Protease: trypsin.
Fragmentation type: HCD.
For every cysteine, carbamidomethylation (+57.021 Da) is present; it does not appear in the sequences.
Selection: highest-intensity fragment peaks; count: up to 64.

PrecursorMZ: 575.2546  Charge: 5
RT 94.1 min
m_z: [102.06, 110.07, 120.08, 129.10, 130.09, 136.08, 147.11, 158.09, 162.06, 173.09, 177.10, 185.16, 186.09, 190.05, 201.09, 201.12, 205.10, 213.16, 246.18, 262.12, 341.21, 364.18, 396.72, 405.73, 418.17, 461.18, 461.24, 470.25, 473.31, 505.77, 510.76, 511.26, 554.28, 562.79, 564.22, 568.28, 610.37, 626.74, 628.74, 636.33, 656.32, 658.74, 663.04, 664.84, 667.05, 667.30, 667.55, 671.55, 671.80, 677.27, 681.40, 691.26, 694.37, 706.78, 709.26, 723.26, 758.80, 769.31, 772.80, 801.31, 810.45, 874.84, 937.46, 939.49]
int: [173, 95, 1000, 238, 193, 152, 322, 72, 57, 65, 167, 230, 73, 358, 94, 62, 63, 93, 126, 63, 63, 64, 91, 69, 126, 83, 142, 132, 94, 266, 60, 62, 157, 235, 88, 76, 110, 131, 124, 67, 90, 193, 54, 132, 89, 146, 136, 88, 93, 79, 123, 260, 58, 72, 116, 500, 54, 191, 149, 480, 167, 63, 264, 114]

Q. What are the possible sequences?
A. [+42.0106]-M[+15.9949]EEYHRHCDEVGFNAEEAHNIVK (0.99)

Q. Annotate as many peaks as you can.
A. imm(F) (120.08), b10^2+ (723.26), b12^2+ (801.31), b1 (190.05), y1 (147.11), y9^2+ (505.77), y1-18 (129.10), y10^2+ (562.79), internal IV-28 (185.16), y1-17 (130.09), b9^2+ (658.74), imm(E) (102.06), internal GF-28 (177.10), y7 (810.45), y10-17^2+ (554.28), imm(Y) (136.08), b11^2+ (772.80), y8-18^2+ (461.24), y8^2+ (470.25), y2 (246.18), y6 (681.40), y8 (939.49), y5 (610.37), imm(H) (110.07), internal AE (201.09), y4 (473.31), internal IV (213.16), y7-18^2+ (396.72), y12-17^2+ (656.32), internal NA (186.09), internal NA-28 (158.09), y7^2+ (405.73), y11^2+ (636.33), internal AE-28 (173.09), b13^2+ (874.84), y6^2+ (341.21), internal FN (262.12), internal GF (205.10), a1 (162.06)

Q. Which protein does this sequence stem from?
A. Dynein light chain Tctex-type 3 (DYNLT3, P51808), residues 1 to 23.

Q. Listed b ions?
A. b1, b9, b10, b11, b12 and b13.

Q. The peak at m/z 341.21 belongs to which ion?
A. Peak m/z 341.21 -> y6^2+: the last 6 residues (AHNIVK), charge 2+.